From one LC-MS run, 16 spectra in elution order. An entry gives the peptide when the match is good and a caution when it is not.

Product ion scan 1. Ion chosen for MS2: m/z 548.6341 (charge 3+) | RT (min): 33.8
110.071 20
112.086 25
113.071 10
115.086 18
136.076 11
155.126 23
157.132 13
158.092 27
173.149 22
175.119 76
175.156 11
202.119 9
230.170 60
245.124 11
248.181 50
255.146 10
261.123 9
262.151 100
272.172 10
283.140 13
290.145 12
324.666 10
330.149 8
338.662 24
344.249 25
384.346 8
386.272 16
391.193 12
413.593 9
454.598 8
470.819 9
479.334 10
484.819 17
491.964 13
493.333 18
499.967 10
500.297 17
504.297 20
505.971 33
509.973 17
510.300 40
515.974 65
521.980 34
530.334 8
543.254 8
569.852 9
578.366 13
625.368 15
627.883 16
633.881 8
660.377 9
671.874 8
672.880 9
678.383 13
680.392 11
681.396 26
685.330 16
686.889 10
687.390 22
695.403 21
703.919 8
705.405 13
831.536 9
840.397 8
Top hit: (+229.16)-RK(+229.16)LEST(+79.97)ESR 0.60; alternatively (+229.16)-RK(+229.16)LES(+79.97)TESR 0.40
Localization is not certain.
Fragment matches (top candidate):
- y2+, 262.151
- y1+, 175.119
- precursor-H3PO4+++, 515.974
- tag ion, 230.170
- y1-NH3+, 158.092
- imm R-NH3, 112.086
- b4++, 493.333
- b4-NH3++, 484.819
- b1+, 386.272
- b6-H3PO4++, 578.366
- y3+, 391.193
- y2-NH3+, 245.124

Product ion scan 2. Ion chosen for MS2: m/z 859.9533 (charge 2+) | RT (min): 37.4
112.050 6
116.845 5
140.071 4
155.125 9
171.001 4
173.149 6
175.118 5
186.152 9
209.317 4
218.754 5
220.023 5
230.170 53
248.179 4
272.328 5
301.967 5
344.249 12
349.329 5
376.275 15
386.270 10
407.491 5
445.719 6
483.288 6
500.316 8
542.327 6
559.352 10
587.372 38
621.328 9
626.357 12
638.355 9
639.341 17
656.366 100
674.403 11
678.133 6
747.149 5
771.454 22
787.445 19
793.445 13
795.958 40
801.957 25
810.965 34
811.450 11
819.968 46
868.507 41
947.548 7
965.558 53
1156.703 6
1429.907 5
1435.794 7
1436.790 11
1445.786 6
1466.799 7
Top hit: (+229.16)-RNSS(+79.97)PPPSPNK(+229.16) 0.95
Fragment matches:
- b4-H3PO4+, 656.366
- tag ion, 230.170
- y7+, 965.558
- y6+, 868.507
- y3+, 587.372
- precursor-H3PO4++, 810.965
- y5+, 771.454
- y1+, 376.275
- y4+, 674.403
- a3+, 559.352
- b1+, 386.270
- b2+, 500.316
- y7-H2O+, 947.548
- y7++, 483.288

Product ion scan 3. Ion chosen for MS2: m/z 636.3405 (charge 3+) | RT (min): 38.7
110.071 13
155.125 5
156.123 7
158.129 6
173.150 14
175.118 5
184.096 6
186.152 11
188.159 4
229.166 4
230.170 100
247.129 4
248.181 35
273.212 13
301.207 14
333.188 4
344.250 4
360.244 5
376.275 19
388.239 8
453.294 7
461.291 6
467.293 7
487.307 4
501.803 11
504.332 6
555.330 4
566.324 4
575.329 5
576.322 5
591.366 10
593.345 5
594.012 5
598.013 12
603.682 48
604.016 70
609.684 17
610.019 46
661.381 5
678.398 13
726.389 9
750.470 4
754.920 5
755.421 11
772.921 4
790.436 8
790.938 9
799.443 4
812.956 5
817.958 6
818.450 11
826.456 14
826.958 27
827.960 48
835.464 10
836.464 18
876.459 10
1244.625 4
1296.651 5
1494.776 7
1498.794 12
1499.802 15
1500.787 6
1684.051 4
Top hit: (+229.16)-ASTSK(+229.16)S(+79.97)ESSQK(+229.16) 0.98
Fragment matches:
- tag ion, 230.170
- precursor-H3PO4+++ isotope, 604.016
- precursor-H3PO4+++, 603.682
- y1+, 376.275
- b1+, 301.207
- y4+, 678.398
- a1+, 273.212
- b6-H3PO4++, 501.803
- y3+, 591.366
- y6-H3PO4+, 876.459
- b2+, 388.239
- b5++, 467.293
- a3+, 461.291
- y2+, 504.332
- a2+, 360.244
- y10-H3PO4++, 754.920
- b4+, 576.322
- b7-H3PO4++, 566.324
- y2-NH3+, 487.307

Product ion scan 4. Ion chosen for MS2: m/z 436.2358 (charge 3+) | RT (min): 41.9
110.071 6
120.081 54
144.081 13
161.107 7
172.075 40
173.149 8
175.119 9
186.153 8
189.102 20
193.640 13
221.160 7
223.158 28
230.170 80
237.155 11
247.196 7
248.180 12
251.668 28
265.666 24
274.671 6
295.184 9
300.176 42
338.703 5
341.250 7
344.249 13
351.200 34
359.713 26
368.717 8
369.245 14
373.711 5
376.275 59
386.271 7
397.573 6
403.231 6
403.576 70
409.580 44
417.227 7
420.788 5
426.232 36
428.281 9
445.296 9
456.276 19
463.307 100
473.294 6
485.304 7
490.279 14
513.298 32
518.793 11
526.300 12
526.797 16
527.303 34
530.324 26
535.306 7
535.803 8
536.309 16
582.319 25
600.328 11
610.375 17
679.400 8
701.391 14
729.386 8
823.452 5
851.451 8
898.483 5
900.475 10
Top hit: (+229.16)-RSGS(+79.97)FSK(+229.16) 0.99
Fragment matches:
- y2+, 463.307
- tag ion, 230.170
- precursor-H3PO4+++, 403.576
- y1+, 376.275
- imm F, 120.081
- b4-H3PO4++, 300.176
- b3-NH3+, 513.298
- b3+, 530.324
- b3++, 265.666
- b2-NH3+, 456.276
- y3+, 610.375
- b1++, 193.640
- b2++, 237.155
- y2-H2O+, 445.296
- y4-H3PO4+, 679.400
- b6-H3PO4++, 417.227
- b1+, 386.271
- y6-H3PO4+, 823.452
- b5-H3PO4++, 373.711

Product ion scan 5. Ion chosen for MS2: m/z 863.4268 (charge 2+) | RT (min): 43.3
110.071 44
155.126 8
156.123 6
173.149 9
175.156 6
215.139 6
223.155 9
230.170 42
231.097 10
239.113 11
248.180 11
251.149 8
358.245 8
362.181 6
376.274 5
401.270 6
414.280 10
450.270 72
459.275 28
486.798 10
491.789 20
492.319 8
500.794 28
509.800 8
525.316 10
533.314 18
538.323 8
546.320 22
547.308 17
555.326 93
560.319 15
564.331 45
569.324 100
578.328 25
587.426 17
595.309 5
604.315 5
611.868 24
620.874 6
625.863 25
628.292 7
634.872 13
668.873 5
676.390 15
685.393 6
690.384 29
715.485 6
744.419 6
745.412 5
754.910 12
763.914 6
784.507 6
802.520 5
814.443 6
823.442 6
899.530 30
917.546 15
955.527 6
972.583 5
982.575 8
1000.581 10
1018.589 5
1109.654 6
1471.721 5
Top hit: (+229.16)-K(+229.16)QSDT(+79.97)HLEET 0.98
Fragment matches:
- b6-H3PO4++, 569.324
- imm H, 110.071
- tag ion, 230.170
- b4-H2O+, 899.530
- b8-H3PO4++, 690.384
- b5-H3PO4++, 500.794
- b7-H3PO4++, 625.863
- b1+, 587.426
- b4+, 917.546
- b9-H3PO4++, 754.910
- b5-H3PO4+, 1000.581
- y2-H2O+, 231.097
- y5+, 628.292
- b3-H2O+, 784.507
- b2+, 715.485
- precursor-H3PO4++, 814.443
- b3+, 802.520

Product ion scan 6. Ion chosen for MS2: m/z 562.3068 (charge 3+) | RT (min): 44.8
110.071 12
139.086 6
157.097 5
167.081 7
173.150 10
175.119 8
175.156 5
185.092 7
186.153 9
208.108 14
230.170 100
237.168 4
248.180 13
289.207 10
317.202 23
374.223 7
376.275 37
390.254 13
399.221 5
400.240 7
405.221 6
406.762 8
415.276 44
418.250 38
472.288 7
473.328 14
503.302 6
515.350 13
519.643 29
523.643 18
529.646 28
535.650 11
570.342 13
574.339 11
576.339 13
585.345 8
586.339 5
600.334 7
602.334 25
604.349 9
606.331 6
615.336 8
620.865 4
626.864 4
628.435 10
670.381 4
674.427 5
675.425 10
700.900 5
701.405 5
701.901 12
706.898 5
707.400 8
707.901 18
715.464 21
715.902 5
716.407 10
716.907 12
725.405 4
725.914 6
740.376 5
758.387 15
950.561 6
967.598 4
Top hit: (+229.16)-STPSSS(+79.97)PSLRK(+229.16) 0.80; alternatively (+229.16)-STPSS(+79.97)SPSLRK(+229.16) 0.20
Localization is not certain.
Fragment matches (top candidate):
- tag ion, 230.170
- y5++, 415.276
- b2+, 418.250
- y1+, 376.275
- precursor-H3PO4+++, 529.646
- b4+, 602.334
- b1+, 317.202
- y4-NH3+, 715.464
- b6-H3PO4+, 758.387
- a2+, 390.254
- y2-NH3+, 515.350
- a4+, 574.339
- y3-NH3+, 628.435
- a1+, 289.207
- y9-H3PO4++, 585.345
- y5-NH3++, 406.762
- b2-H2O+, 400.240
- b10-H3PO4++, 606.331

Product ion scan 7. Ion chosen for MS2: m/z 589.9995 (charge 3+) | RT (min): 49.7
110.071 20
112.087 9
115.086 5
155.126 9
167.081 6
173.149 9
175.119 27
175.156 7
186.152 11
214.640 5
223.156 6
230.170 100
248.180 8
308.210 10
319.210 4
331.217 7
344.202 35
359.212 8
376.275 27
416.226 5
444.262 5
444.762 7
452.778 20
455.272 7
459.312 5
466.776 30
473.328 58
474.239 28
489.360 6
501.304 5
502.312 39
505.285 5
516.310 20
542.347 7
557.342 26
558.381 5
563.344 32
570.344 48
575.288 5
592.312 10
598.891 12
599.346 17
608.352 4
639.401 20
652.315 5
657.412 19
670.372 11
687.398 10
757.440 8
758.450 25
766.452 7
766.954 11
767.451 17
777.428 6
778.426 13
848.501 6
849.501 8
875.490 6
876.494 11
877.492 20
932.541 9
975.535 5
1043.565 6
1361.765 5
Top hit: (+229.16)-EDTK(+229.16)VPS(+79.97)PK(+229.16) 0.99
Fragment matches:
- tag ion, 230.170
- y2+, 473.328
- b4++, 466.776
- b2+, 474.239
- y1+, 376.275
- precursor-H3PO4+++, 557.342
- y4-H3PO4+, 639.401
- b5++, 516.310
- b7-H3PO4++, 599.346
- y7-H3PO4++, 598.891
- b4+, 932.541
- b1+, 359.212
- a1+, 331.217
- y3-H3PO4+, 542.347
- b3+, 575.288
- internal-TK(+229.16)V, 558.381

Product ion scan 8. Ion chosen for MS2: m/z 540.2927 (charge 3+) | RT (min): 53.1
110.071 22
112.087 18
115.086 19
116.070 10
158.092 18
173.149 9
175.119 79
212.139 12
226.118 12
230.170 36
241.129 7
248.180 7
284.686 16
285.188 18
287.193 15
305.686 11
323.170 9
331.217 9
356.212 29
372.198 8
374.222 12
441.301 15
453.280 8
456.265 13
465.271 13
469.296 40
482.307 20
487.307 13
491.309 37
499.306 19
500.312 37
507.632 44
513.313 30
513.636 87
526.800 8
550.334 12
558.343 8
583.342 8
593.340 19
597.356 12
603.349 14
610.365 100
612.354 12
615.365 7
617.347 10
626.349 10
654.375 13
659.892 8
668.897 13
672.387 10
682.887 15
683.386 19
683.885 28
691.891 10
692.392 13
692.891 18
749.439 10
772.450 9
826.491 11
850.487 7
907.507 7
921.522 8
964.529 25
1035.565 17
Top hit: (+229.16)-GS(+79.97)LAGGTRPPQLR 0.99
Fragment matches:
- y5+, 610.365
- y1+, 175.119
- precursor-H3PO4+++, 507.632
- b3-H3PO4+, 469.296
- tag ion, 230.170
- y4+, 513.313
- b2-H3PO4+, 356.212
- y9-NH3+, 964.529
- y5-NH3+, 593.340
- imm R-NH3, 112.087
- y1-NH3+, 158.092
- y10-NH3+, 1035.565
- b1+, 287.193
- b8-H3PO4++, 456.265
- b6-H3PO4+, 654.375
- internal-PQ, 226.118
- b5-H3PO4+, 597.356
- y5++, 305.686
- b11-H3PO4++, 617.347
- y6-NH3+, 749.439
- internal-PPQ, 323.170
- y11++, 583.342
- y10++, 526.800
- internal-GGTR, 372.198
- y7-NH3+, 850.487
- y8-NH3+, 907.507

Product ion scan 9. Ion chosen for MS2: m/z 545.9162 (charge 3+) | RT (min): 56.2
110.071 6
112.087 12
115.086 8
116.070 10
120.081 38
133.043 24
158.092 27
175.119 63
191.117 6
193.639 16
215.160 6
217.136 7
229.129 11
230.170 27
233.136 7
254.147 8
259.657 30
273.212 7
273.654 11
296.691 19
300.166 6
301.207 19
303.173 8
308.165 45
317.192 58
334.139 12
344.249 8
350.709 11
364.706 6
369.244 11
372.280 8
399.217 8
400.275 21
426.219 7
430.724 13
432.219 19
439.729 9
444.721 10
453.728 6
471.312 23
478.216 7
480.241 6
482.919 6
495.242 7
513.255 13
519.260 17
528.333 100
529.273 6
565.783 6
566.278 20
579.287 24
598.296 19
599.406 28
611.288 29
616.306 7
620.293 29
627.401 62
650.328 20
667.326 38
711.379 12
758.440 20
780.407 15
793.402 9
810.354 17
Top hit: (+229.16)-RC(+57.02)S(+79.97)LC(+57.02)AFDAAR 0.99
Fragment matches:
- y1+, 175.119
- y3+, 317.192
- b3-H3PO4++, 308.165
- imm F, 120.081
- b8-H3PO4++, 611.288
- y1-NH3+, 158.092
- tag ion, 230.170
- y5+, 579.287
- imm C(cam), 133.043
- y6+, 650.328
- y4+, 432.219
- y7+, 810.354
- b1++, 193.639
- precursor-H3PO4+++, 513.255
- internal-AFD, 334.139
- imm R-NH3, 112.087
- y2-NH3+, 229.129
- b2++, 273.654
- b5-H3PO4++, 444.721
- b4-H3PO4++, 364.706
- b6-H3PO4++, 480.241
- y3-NH3+, 300.166
- b2-NH3+, 529.273

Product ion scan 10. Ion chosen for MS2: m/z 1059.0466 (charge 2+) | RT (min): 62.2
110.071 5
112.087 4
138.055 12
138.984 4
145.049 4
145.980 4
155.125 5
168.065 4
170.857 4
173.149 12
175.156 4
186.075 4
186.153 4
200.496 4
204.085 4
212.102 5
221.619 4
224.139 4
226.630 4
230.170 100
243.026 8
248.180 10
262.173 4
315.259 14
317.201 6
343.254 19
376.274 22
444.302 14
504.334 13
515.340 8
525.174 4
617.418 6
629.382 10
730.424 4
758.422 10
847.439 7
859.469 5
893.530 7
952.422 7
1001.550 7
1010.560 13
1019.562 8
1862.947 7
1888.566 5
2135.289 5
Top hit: (+229.16)-LTANETQS(+79.97)ASSTLQK(+229.16) 0.30; alternatively (+229.16)-LTANETQSAS(+79.97)STLQK(+229.16) 0.25; alternatively (+229.16)-LTANETQSASS(+79.97)TLQK(+229.16) 0.20; alternatively (+229.16)-LTANETQSASST(+79.97)LQK(+229.16) 0.15
Localization is not certain.
Fragment matches (top candidate):
- tag ion, 230.170
- y1+, 376.274
- b1+, 343.254
- a1+, 315.259
- b2+, 444.302
- y2+, 504.334
- b4+, 629.382
- b5+, 758.422
- b3+, 515.340
- y3+, 617.418
- b6+, 859.469
- a5+, 730.424

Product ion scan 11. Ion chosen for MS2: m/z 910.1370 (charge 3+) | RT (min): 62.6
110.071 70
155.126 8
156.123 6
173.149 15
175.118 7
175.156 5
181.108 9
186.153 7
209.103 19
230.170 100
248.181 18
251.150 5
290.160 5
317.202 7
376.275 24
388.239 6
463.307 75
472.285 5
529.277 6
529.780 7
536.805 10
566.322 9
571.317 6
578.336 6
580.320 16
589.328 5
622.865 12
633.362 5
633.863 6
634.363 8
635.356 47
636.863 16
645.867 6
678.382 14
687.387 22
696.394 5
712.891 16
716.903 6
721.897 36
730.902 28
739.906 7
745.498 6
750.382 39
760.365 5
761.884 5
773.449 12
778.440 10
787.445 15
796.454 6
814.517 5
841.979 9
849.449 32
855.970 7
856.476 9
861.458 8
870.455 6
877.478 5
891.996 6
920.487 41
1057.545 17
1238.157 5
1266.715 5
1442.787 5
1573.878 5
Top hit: (+229.16)-SAK(+229.16)S(+79.97)EESLTSLHAVDGDSK(+229.16) 0.98
Fragment matches:
- tag ion, 230.170
- y2+, 463.307
- imm H, 110.071
- y4+, 635.356
- y7+, 920.487
- y5+, 750.382
- y6+, 849.449
- b10-H3PO4++, 730.902
- y1+, 376.275
- b9-H3PO4++, 687.387
- internal-HA, 209.103
- y8+, 1057.545
- b8-H3PO4++, 636.863
- b7-H3PO4++, 580.320
- b11-H3PO4++, 787.445
- b6-H3PO4++, 536.805
- internal-HA-CO, 181.108
- b12-H3PO4++ isotope, 856.476
- b1+, 317.202
- y8++ isotope, 529.780
- b12-H3PO4++, 855.970
- y3+, 578.336
- y8++, 529.277
- b3+, 745.498
- b2+, 388.239
- b11-H3PO4+, 1573.878
- b4-H3PO4+, 814.517
- precursor-H3PO4+++, 877.478
- b5-H3PO4++, 472.285
- internal-LH, 251.150

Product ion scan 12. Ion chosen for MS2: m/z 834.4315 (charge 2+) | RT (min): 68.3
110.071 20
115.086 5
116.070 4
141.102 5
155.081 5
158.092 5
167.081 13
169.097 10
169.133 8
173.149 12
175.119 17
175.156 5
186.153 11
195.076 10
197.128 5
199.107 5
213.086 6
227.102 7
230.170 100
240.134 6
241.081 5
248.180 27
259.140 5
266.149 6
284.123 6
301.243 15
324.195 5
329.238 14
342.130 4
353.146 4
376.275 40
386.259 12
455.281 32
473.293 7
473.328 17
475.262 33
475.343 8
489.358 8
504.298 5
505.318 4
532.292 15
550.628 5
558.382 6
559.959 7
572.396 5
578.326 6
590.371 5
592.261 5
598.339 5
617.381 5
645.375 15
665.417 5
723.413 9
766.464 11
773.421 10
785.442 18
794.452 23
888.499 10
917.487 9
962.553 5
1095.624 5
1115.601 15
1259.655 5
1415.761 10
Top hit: (+229.16)-VGS(+79.97)PLTLTDAQTR 0.99
Fragment matches:
- tag ion, 230.170
- y4+, 475.262
- b3-H3PO4+, 455.281
- precursor-H3PO4++, 785.442
- y1+, 175.119
- y10+, 1115.601
- a1+, 301.243
- b1+, 329.238
- b2+, 386.259
- b6-H3PO4+, 766.464
- b5-H3PO4+, 665.417
- b9-H3PO4+, 1095.624
- y2-NH3+, 259.140
- y1-NH3+, 158.092

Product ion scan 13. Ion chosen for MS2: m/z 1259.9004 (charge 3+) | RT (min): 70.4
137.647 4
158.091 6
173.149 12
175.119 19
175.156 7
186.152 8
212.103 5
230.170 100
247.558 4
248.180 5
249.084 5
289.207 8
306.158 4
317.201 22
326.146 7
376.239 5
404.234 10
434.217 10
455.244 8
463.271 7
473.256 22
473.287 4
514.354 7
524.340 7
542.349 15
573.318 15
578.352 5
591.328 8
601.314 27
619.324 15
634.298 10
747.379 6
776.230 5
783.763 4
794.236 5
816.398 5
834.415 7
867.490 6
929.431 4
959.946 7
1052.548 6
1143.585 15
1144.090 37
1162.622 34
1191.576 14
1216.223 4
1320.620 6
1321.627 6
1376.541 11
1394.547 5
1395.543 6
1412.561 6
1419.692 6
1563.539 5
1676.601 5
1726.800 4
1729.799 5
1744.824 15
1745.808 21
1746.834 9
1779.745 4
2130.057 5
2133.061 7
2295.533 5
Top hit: (+229.16)-SSSQPS(+79.97)SC(+57.02)C(+57.02)SDPSK(+229.16)PGGNVEGATQSLAEQMR 0.50; alternatively (+229.16)-SSSQPSS(+79.97)C(+57.02)C(+57.02)SDPSK(+229.16)PGGNVEGATQSLAEQMR 0.30; alternatively (+229.16)-SSSQPSSC(+57.02)C(+57.02)S(+79.97)DPSK(+229.16)PGGNVEGATQSLAEQMR 0.10
Localization is not certain.
Fragment matches (top candidate):
- tag ion, 230.170
- y20++ isotope, 1144.090
- b4-H2O+, 601.314
- b3-H2O+, 473.256
- b1+, 317.201
- y1+, 175.119
- b4+, 619.324
- y20++, 1143.585
- internal-PSK(+229.16), 542.349
- y17+, 1744.824
- y11+, 1191.576
- y3+, 434.217
- b2+, 404.234
- y5+, 634.298
- a4+, 591.328
- a1+, 289.207
- internal-PSK(+229.16)-H2O, 524.340
- a3+, 463.271
- internal-PGGN, 326.146
- y7+, 834.415
- y12+ isotope, 1321.627
- b11-H3PO4+ isotope, 1395.543
- y1-NH3+, 158.091
- y13+, 1419.692
- y12+, 1320.620
- y6+, 747.379
- b11-H3PO4+, 1394.547
- b13+, 1676.601
- a2+, 376.239
- y7-H2O+, 816.398
- internal-PGG, 212.103
- y17-H2O+, 1726.800
- y2+, 306.158

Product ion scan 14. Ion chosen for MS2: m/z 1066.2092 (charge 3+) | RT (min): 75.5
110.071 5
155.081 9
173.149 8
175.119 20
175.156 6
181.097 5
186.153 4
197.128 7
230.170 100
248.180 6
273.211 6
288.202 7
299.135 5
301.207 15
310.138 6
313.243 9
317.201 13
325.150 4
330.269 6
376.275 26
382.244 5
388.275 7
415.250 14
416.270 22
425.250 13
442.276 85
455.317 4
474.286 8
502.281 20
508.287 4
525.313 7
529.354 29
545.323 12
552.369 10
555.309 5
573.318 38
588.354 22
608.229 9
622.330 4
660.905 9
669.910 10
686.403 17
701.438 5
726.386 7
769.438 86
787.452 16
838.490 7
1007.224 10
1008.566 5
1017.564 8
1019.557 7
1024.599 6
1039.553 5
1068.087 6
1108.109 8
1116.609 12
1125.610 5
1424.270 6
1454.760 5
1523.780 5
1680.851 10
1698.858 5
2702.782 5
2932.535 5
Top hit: (+229.16)-ANSALT(+79.97)PPK(+229.16)PESGLTLQESNT(+79.97)PGLR 0.90; alternatively (+229.16)-ANSALT(+79.97)PPK(+229.16)PESGLTLQES(+79.97)NTPGLR 0.05
Localization is not certain.
Fragment matches (top candidate):
- tag ion, 230.170
- b6-H3PO4+, 769.438
- y4+, 442.276
- b4+, 573.318
- b3+, 502.281
- y1+, 175.119
- b5+, 686.403
- b1+, 301.207
- b2+, 415.250
- y4-NH3+, 425.250
- a4+, 545.323
- y19-H3PO4++, 1116.609
- internal-PPK(+229.16), 552.369
- y16-H3PO4+, 1680.851
- b9-H3PO4++, 660.905
- internal-PG, 155.081
- a3+, 474.286
- y7-H3PO4+, 726.386
- y2+, 288.202
- y5-H3PO4+, 525.313
- y17-H3PO4++, 1019.557
- a1+, 273.211
- y18-H3PO4++, 1068.087
- y14-H3PO4+, 1454.760
- b4-H2O+, 555.309
- internal-PK(+229.16), 455.317

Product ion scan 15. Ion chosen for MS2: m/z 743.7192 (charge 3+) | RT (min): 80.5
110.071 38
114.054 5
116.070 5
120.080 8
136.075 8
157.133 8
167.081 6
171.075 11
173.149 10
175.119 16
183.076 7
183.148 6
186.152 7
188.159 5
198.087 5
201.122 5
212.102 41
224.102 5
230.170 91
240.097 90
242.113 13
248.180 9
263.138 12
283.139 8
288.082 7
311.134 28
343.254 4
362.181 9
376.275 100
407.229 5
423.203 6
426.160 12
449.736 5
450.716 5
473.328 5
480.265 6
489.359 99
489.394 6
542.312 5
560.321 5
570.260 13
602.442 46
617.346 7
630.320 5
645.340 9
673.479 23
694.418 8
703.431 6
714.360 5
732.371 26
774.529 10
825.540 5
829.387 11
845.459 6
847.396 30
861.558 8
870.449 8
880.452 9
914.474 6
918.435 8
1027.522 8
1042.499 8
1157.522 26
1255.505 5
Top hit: (+42.01)-AS(+79.97)GADSK(+229.16)GDDLSTAILK(+229.16) 0.98
Fragment matches:
- y1+, 376.275
- y2+, 489.359
- tag ion, 230.170
- b3-H3PO4+, 240.097
- y3+, 602.442
- b4-H3PO4+, 311.134
- b10-H3PO4+, 1157.522
- y4+, 673.479
- b5-H3PO4+, 426.160
- y5+, 774.529
- internal-K(+229.16)GDD, 645.340
- y6+, 861.558
- b9-H3PO4+, 1042.499
- b16-H2O++, 918.435
- b7-H3PO4+, 870.449
- b2-H3PO4+, 183.076
- internal-DSK(+229.16)G, 617.346
- internal-GDD, 288.082
- internal-LS, 201.122
- internal-DSK(+229.16), 560.321
- internal-DSK(+229.16)-H2O, 542.312
- b10+, 1255.505
- b1+, 114.054

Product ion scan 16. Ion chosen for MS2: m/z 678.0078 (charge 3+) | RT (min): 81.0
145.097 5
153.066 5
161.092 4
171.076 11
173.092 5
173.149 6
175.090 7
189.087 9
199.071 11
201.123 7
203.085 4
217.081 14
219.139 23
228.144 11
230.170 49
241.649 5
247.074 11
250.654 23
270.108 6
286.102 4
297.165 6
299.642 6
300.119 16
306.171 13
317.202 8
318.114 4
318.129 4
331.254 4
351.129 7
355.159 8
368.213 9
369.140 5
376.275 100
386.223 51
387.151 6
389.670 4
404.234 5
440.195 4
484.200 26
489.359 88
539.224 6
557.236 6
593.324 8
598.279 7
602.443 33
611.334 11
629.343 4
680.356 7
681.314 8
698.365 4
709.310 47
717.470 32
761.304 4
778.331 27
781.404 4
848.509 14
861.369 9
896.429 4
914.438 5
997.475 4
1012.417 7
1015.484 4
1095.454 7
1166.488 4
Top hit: (+229.16)-SS(+79.97)PQSTDTAMDLLK(+229.16) 0.98
Fragment matches:
- y1+, 376.275
- y2+, 489.359
- b2-H3PO4+, 386.223
- tag ion, 230.170
- b4+, 709.310
- y3+, 602.443
- y4+, 717.470
- b5-H2O+, 778.331
- b2+, 484.200
- internal-TDT-H2O, 300.119
- internal-TD, 217.081
- y5+, 848.509
- internal-ST-H2O, 171.076
- internal-MD, 247.074
- internal-TD-H2O, 199.071
- b4-H3PO4+, 611.334
- internal-ST, 189.087
- b1+, 317.202
- a4+, 681.314
- b8-H2O+, 1095.454
- b7+, 1012.417
- internal-AM-CO, 175.090
- internal-TA, 173.092
- internal-TA-CO, 145.097
- b7-H3PO4+, 914.438
- b5-H3PO4+, 698.365
- internal-AMD, 318.114
- internal-TDT, 318.129
- internal-AM, 203.085
- internal-ST-CO, 161.092
- b9-H2O+, 1166.488
- b8-H3PO4+, 1015.484

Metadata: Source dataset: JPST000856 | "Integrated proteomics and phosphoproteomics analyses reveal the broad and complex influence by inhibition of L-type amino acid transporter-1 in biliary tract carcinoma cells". Sampled organism(s): Homo sapiens. Sample conditions: strain: HuCCT1; material: biliary tract cancer cells; extract: IMAC phosphopeptide enrichment. Proteins were cut into peptides with trypsin. MS instrument: Q Exactive.